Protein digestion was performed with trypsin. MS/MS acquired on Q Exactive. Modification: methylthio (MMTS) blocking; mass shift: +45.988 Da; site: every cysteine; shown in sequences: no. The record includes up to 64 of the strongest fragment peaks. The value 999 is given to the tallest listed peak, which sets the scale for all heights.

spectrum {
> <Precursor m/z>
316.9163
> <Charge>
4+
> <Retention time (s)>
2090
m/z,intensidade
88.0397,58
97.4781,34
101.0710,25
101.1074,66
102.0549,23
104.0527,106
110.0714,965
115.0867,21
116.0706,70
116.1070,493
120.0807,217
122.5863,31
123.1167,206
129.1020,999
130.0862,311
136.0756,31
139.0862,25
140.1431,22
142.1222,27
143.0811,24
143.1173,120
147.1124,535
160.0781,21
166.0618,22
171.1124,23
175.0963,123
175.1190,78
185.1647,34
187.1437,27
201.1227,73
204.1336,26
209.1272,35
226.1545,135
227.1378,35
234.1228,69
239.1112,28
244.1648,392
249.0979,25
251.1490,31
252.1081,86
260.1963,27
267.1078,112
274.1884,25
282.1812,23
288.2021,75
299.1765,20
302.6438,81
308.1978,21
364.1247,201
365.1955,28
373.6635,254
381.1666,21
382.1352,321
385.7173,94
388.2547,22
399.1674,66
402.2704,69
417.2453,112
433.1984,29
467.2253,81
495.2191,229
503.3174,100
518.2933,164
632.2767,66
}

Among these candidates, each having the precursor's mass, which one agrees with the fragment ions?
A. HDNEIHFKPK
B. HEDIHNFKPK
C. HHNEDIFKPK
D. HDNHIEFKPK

Pick B, HEDIHNFKPK. Matching b and y ions: 4 for A, 9 for B, 4 for C and 4 for D.

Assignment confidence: 99%
Peak labels:
| m/z | ion |
|---|---|
| 147.11 | y1 |
| 244.16 | y2 |
| 122.59 | y2++ |
| 385.72 | y6++ |
| 267.11 | b2 |
| 382.14 | b3 |
| 495.22 | b4 |
| 632.28 | b5 |
| 373.66 | b6++ |
| 129.10 | y1-H2O |
| 130.09 | y1-NH3 |
| 226.15 | y2-H2O |
| 227.14 | y2-NH3 |
| 249.10 | b2-H2O |
| 364.12 | b3-H2O |
| 239.11 | a2 |
| 467.23 | a4 |
| 251.15 | internal IH |
| 252.11 | internal HN |
| 88.04 | immonium D |
| 101.11 | immonium K |
| 102.05 | immonium E |
| 110.07 | immonium H |
| 120.08 | immonium F |